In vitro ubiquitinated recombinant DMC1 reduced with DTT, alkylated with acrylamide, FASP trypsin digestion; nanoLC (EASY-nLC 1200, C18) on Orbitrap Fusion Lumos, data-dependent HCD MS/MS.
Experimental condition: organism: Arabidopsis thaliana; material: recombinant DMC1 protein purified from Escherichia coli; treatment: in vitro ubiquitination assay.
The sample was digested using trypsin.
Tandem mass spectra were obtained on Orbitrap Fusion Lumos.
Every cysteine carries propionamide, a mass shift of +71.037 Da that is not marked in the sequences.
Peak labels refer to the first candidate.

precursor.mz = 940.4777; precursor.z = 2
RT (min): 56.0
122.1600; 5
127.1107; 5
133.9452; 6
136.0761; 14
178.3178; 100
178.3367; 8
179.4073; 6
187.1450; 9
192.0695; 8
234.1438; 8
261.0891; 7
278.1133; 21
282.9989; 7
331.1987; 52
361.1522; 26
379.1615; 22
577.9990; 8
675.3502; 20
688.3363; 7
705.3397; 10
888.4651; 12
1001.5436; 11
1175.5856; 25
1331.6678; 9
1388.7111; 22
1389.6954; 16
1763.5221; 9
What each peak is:
- 136.0761: Y immonium
- 234.1438: y2
- 261.0891: b2-NH3
- 278.1133: b2
- 331.1987: y3
- 361.1522: b3-H2O
- 379.1615: b3
- 675.3502: y6
- 688.3363: b7-NH3
- 888.4651: y8
- 1001.5436: y9
- 1175.5856: y10
- 1331.6678: y12
- 1388.7111: y13
Putative IDs:
1. YNTLGGVCLNVGCIPSK 0.99
PTMs: only the fixed ones | Molecular formula: C81H134N22O25S2 | Calculated monoisotopic mass: 1878.9332 Da | Precursor mass error: +4.1 ppm | Share of listed intensity explained: 56% | Cleavages seen: 10 of 16 | Precursor neutral mass: 1878.941 Da | Order taken from the database: Y1-N2, G6-V7, N10-V11, G12-I14, S16-K17